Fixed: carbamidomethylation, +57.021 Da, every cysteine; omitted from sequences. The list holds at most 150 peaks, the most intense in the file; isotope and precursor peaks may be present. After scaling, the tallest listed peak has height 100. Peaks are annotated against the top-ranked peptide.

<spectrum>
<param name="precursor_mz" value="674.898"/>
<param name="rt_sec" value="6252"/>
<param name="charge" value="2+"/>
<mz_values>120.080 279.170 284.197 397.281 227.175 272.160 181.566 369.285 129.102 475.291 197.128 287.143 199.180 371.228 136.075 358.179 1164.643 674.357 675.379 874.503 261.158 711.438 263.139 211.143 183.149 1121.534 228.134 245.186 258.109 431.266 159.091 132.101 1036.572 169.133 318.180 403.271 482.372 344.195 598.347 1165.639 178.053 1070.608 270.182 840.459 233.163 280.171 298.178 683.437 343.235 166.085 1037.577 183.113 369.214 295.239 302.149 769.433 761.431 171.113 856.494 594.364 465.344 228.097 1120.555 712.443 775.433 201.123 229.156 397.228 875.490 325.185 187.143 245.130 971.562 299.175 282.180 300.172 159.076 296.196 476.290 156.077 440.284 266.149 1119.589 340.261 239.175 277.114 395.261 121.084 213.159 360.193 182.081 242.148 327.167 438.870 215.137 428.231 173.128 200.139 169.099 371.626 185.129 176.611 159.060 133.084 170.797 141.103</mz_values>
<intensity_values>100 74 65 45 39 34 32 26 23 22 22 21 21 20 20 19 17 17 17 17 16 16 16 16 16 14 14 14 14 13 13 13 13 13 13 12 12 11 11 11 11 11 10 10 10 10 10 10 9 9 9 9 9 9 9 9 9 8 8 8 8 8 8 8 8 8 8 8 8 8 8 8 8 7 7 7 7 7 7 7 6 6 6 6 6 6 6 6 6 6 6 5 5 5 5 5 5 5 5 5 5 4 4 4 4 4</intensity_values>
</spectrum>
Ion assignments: imm F = 120.080; imm F isotope = 121.084; y1 = 132.101; imm Y = 136.075; b2 = 159.076; int(IGG) = 228.134; y2-H2O = 261.158; int(GLV) = 270.182; b3 = 272.160; y2 = 279.170; y2 isotope = 280.171; a4 = 343.235; int(PVF) = 344.195; int(YPV) = 360.193; b4 = 371.228; y4 = 475.291; y4 isotope = 476.290; b8 = 711.438; b8 isotope = 712.443; b9-H2O = 856.494; b9 = 874.503; b10 = 971.562
Assignment: TGLVIGGLYPVFL
P(correct): 0.99
Modified residues: none
Intensity explained: 31%
Backbone bonds with an ion: 8 of 12
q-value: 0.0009
Species: Homo sapiens
Precursor neutral mass: 1347.781 Da
Stretches of unproven order: T1-G2, I5-L8

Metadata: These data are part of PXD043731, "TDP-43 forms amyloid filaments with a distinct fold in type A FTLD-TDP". Source organism: Homo sapiens. Sarkosyl-insoluble, pronase-treated TDP-43 filaments dissolved in HFIP, reduced, alkylated, chymotrypsin-digested, STAGE-tip fractionated; nanoLC C18 (HSS T3) on Orbitrap Eclipse, DDA HCD MS2. The sample was digested using chymotrypsin. MS instrument: Orbitrap Eclipse | fragmentation: HCD.